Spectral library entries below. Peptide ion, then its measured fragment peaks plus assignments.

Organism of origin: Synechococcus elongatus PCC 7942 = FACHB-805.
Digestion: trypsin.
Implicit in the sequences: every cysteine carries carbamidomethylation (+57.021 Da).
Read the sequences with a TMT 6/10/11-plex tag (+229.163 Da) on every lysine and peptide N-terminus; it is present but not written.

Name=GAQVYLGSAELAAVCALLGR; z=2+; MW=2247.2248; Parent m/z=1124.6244
#m/e	intensity	label
230.171	100	intact tag
110.072	57
486.288	51	b3
376.276	40
585.356	38	b4
1387.738	36	y14
1663.886	34	y16
822.390	33
748.420	32	b5
377.239	32
175.119	27	y1
602.372	25
1500.823	24	y15
358.229	23	b2
2091.110	22
652.366	21
248.181	21
894.493	21
476.307	21
287.192	18	b1
557.361	17	a4
861.504	17	b6
1398.649	16
136.076	15	Y immonium
330.234	14	a2
1762.954	14	y17
120.081	14
765.450	13
212.103	13
1266.577	12
1043.606	12	y10
458.292	12	a3
1205.635	10	b10
505.297	10
1469.681	10
349.244	9
925.909	9
448.312	9
173.150	9
1025.533	8
720.426	8	a5
1330.718	8	y13
695.382	7
1005.559	7	b8
159.092	7
232.141	7	y2
434.260	7
1243.684	7	y12
565.289	7
930.523	7	y9
1891.020	7	y18
491.303	7
1521.732	7
918.525	7	b7
1172.648	7	y11
529.795	7
240.135	7
624.371	6
687.402	6
859.482	6	y8
1379.661	6
1636.762	6
188.160	6
1318.725	6	b11
$$$$
Confidence: firm, 99%

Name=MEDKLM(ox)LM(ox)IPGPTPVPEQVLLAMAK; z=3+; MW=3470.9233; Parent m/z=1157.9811
#m/e	intensity	label
230.170	100	intact tag
248.181	80
1328.784	55	y10
120.081	47
709.894	45
1404.742	45
376.276	42	y1
673.408	32
887.504	32
741.892	31	b8²⁺
649.391	31	y4
1403.740	30
1333.703	29
762.475	27	y5
410.240	26
1418.780	25	b8-CH4SO
169.134	25
1103.595	24
578.353	24	y3
175.119	23
772.478	22
1524.907	21	y12
766.435	21
329.239	20
355.162	20	internal PEQ
752.438	20
677.895	20
244.093	19
335.171	19
311.172	19
1531.869	19	b9-CH4SO
110.072	18
875.558	18	y6
382.245	18
1332.702	18
197.129	18
1877.081	17	y16
313.187	17
800.435	16
136.076	16
447.313	16	y2
668.375	16	b7²⁺
509.309	16
428.307	15
227.103	15
1217.619	15
1015.562	15
199.108	15
1005.530	15
353.182	15	internal PGPT
171.113	14
454.229	14	internal VPEQ
1004.523	14
947.504	14
729.397	13
567.315	13	internal PEQVL
549.303	12	internal PGPTPV
636.377	12
784.436	11
605.280	11	b3
1094.500	11
1467.874	11
622.330	10
974.627	10	y7
$$$$
Confidence: good, 95%

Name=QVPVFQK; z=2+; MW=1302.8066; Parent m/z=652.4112
#m/e	intensity	label
248.181	100
230.170	35	intact tag
537.365	33
245.181	18
358.229	16	b1
847.524	12	y5
634.369	11
211.796	10
457.297	8	b2
175.119	7
260.144	6
110.072	6
376.276	6	y1
330.234	4	a1
227.123	4
429.303	3	a2
946.595	3	y6
247.197	3
1149.700	3
188.160	3
244.150	3
173.150	3
186.153	2
504.334	2	y2
436.258	2
136.076	2
419.325	2
447.318	2
120.081	2	F immonium
155.126	2
532.361	2
158.093	2
445.307	2
256.150	2
466.234	2
302.413	2
366.154	2
437.256	1
446.317	1
229.167	1
347.291	1
246.165	1
417.317	1
693.404	1
272.144	1
494.370	1
273.212	1
211.788	1
169.134	1
247.177	1
495.354	1
1146.696	1
928.540	1	b6
517.280	1
570.395	1
612.383	1
229.130	1
$$$$
Confidence: firm, 98%

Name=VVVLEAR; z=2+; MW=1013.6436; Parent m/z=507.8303
#m/e	intensity	label
230.170	100	intact tag
248.181	73
175.119	50	y1
113.116	32
110.072	29
527.376	23	b3
213.438	23
246.156	21	y2
860.538	19
388.305	17
428.308	16	b2
158.093	13	y1-NH3
329.239	13	b1
640.459	13	b4
120.081	12
245.181	12
857.530	11
136.076	11
376.276	11
769.503	11	b5
256.149	10
234.165	10
263.192	10
358.281	9
356.275	8
186.153	8
499.790	8
301.244	8	a1
290.182	8
115.087	7
112.087	7	R-NH3 immonium
173.150	6
686.420	6	y6
116.071	6
612.356	6
247.197	6
188.160	6
286.122	6
513.788	6
403.229	6
375.287	5
856.524	5
440.253	5
529.355	5
403.331	5
174.134	5
426.255	5
174.103	5
489.360	5
244.150	5
259.169	5
392.205	4
489.294	4
176.147	4
143.118	4
246.165	4
400.275	4
150.080	4
437.777	4
514.330	4
132.070	4
152.087	4
379.729	4
260.144	4
$$$$
Confidence: firm, 99%

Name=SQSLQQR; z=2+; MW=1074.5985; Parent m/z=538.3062
#m/e	intensity	label
248.181	100
921.487	45
474.296	42
230.170	30	intact tag
175.119	21	y1
532.293	19	b3
645.377	17	b4
211.977	15
918.481	12
773.436	11	b5
445.261	8	b2
846.444	8
245.182	6
276.204	5
473.292	5
158.093	5	y1-NH3
173.150	5
617.381	5	a4
247.197	5
380.157	5
263.192	5
457.246	5
317.203	4	b1
286.151	4	y2-NH3
904.464	4
269.125	4
116.071	4
631.354	4	y5
112.087	4	R-NH3 immonium
213.246	4
529.302	4	parent-H2O²⁺
456.746	3
514.284	3	b3-H2O
502.214	3
627.368	3	b4-H2O
211.967	3
110.072	3
759.413	3	y6
186.153	3
745.442	3	a5
396.200	3
301.059	3
134.077	3
213.240	3
115.087	3
504.299	3	a3
159.998	3
303.178	3	y2
350.264	3
385.225	3
397.185	2
268.141	2
213.234	2
384.174	2
472.309	2
289.208	2	a1
247.178	2
662.404	2
260.145	2
211.986	2
227.103	2
240.098	2
447.273	2
431.237	2	y3
$$$$
Confidence: firm, 99%